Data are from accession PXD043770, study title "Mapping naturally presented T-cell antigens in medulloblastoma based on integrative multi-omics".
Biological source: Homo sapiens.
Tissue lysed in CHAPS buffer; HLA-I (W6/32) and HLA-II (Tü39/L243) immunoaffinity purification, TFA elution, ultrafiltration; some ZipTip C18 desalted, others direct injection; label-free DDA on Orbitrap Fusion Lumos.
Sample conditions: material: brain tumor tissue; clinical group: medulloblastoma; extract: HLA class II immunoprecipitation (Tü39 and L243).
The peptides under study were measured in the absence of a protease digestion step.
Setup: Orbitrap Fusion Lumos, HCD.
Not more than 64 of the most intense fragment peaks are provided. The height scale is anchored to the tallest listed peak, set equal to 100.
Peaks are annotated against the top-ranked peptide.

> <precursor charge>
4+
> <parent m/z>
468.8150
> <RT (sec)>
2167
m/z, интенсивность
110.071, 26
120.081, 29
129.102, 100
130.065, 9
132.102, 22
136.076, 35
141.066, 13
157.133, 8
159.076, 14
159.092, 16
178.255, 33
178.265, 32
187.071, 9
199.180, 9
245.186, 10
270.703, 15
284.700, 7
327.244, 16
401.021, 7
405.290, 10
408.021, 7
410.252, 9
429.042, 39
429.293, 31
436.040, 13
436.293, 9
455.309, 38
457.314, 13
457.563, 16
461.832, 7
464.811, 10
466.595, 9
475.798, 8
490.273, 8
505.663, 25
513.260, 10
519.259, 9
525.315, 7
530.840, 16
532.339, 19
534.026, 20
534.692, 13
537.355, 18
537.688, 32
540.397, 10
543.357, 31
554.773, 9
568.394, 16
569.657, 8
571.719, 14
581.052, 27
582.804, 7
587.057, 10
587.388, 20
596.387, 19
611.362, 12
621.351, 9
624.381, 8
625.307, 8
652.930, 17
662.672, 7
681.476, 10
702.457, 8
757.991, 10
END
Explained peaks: y1 (132.102), y2 (245.186), y8^2+ (475.798), y9^2+ (532.339), y10^2+ (596.387), y11^2+ (652.930), b4 (455.309), b5 (568.394), b5^2+ (284.700), b6 (681.476), b7^2+ (405.290), b8^2+ (461.832), b13^2+ (757.991), b13^3+ (505.663), b14^3+ (543.357), b15^3+ (581.052), a5 (540.397), imm(H) (110.071)
Leading candidate: RLGKILKIHRNGKLLL
Confidence: 99%
Also possible: none
Modified residues: none; Monoisotopic mass: 1871.2309 Da; Mass error: +0.0 ppm; Matched intensity: 29%; Organism: Homo sapiens; Precursor neutral mass: 1871.231 Da; Order taken from the database: R1-K4, H9-K13